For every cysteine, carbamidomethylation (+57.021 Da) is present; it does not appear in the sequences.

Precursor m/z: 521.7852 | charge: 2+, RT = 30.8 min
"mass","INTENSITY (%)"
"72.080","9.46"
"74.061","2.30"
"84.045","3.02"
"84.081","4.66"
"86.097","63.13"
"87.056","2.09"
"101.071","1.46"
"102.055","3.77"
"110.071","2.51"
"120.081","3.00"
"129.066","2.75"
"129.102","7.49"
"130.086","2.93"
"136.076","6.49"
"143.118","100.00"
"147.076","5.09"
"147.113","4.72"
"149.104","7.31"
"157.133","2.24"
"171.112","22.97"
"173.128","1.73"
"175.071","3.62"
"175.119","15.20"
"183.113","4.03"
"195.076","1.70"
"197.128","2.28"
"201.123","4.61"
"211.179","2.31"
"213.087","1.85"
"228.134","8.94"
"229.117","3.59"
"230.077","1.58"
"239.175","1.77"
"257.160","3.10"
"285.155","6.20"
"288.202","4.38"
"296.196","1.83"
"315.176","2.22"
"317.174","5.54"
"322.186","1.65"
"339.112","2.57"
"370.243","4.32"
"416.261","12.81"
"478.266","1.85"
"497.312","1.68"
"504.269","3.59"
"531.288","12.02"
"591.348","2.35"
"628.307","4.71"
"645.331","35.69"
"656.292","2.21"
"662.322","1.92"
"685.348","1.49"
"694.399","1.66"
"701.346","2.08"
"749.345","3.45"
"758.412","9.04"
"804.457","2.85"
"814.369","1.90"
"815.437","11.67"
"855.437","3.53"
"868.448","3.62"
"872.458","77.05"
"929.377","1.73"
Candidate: GIGGLNDQIR
Certainty: 0.99
Competing matches: none
Modified residues: none
Elemental formula: C43H75N15O15
Mass error: -0.8 ppm
Explained intensity: 74%
Organism: Sordaria macrospora
Peptide ends: one end was not made by the enzyme
Order not shown by the fragments: G1-I2
Peak assignments: 175.119 [y1], 288.202 [y2], 416.261 [y3], 531.288 [y4], 645.331 [y5], 758.412 [y6], 815.437 [y7], 872.458 [y8], 171.112 [b2], 228.134 [b3], 285.155 [b4], 868.448 [b9], 628.307 [y5-NH3], 855.437 [y8-NH3], 143.118 [a2], 257.160 [a4], 230.077 [internal ND], 84.045 [imm Q-NH3], 86.097 [imm L/I], 87.056 [imm N], 101.071 [imm Q]

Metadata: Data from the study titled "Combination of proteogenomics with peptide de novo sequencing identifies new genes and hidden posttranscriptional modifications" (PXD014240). The biological source of the sample is Sordaria macrospora. Digestion was done with trypsin.